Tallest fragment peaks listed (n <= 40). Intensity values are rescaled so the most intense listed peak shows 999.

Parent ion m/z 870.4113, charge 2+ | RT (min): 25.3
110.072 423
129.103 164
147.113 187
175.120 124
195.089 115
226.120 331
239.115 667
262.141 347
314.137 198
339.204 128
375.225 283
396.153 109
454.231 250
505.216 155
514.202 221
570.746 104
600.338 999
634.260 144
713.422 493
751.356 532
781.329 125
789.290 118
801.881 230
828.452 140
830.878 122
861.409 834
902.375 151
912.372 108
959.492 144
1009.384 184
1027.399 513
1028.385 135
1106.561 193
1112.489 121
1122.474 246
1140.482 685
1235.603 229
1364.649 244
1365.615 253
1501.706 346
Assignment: HTHEEFMDLPQIDK
ID confidence: confident, 99%
Elemental formula: C76H114N20O25S
Theoretical neutral mass: 1738.7985 Da
Cleavages seen: 12 of 13
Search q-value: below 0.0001
From protein: Tungsten containing formylmethanofuran dehydrogenase, subunit A (fwdA, Q6LXU8)
Observed mass: 1738.808 Da
Order not shown by the fragments: P10-Q11
Assignments: y5 = 600.34, prec-H2O++ = 861.41, b9 = 1140.48, b2 = 239.12, y12++ = 751.36, b8 = 1027.40, y6 = 713.42, immonium H = 110.07, y2 = 262.14, y12 = 1501.71, int PQ = 226.12, y3 = 375.23, int DLPQ = 454.23, b9-H2O = 1122.47, y11 = 1364.65, y13++ = 801.88, y10 = 1235.60, b8++ = 514.20, y9 = 1106.56, y1 = 147.11, b8-H2O = 1009.38, y1-H2O = 129.10, b4 = 505.22, y8 = 959.49, b5 = 634.26, y7 = 828.45, int LPQ = 339.20, b6 = 781.33, a9 = 1112.49, int HEE = 396.15, b7 = 912.37, b9++ = 570.75

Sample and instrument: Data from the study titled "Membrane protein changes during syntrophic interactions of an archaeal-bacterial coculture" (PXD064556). The study's record names Nitratidesulfovibrio vulgaris str. Hildenborough and Methanococcus maripaludis S2. Experimental condition: material: whole cells; medium: CCMA medium, anaerobic, 37 °C; time: stationary phase. Proteins were proteolysed with trypsin. Instrument used: Orbitrap Exploris 480. Fragmentation used: HCD.